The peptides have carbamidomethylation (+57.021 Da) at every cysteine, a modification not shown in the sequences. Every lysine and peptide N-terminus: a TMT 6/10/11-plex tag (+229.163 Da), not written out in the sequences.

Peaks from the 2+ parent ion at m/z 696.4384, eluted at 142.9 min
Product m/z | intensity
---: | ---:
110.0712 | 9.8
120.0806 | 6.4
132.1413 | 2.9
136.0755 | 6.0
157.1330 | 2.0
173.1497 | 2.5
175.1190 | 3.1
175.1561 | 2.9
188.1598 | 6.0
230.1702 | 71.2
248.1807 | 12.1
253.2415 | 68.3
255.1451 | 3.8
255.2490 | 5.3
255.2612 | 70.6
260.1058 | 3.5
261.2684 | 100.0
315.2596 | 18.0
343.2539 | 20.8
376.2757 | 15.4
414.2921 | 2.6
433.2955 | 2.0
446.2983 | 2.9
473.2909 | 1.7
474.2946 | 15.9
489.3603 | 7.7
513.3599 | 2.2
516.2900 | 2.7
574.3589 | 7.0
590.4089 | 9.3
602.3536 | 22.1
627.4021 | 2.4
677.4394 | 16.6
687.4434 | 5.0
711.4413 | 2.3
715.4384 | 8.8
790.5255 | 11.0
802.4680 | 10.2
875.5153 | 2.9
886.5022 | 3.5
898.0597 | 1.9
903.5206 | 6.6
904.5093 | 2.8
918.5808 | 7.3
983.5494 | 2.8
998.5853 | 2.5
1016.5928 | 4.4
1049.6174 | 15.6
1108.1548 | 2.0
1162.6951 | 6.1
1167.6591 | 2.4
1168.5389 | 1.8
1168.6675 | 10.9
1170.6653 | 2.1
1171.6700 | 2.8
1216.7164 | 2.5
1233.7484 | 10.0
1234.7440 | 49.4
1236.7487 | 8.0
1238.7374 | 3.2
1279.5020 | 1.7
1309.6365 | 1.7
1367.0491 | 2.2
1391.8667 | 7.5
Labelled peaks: y1+ 376.2757, y2+ 489.3603, y3+ 590.4089, y4+ 677.4394, y5+ 790.5255, y6+ 918.5808, y7+ 1049.6174, b1+ 343.2539, b2+ 474.2946, b3+ 602.3536, b4+ 715.4384, b5+ 802.4680, b6+ 903.5206, b7+ 1016.5928, b7-H2O+ 998.5853, a1+ 315.2596, a2+ 446.2983, a3+ 574.3589, a4+ 687.4434, prec+ 1391.8667, tag ion 230.1702
Putative IDs:
1. LMQLSTLK | 99%
Theoretical neutral mass: 1390.8624 Da; Precursor mass error: -0.1 ppm; Bond coverage: 7 of 7

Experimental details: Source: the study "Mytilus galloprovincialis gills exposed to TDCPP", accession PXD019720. The sample analysed here came from Mytilus galloprovincialis. Proteolysis was carried out with trypsin. Acquisition instrument: LTQ Orbitrap Elite.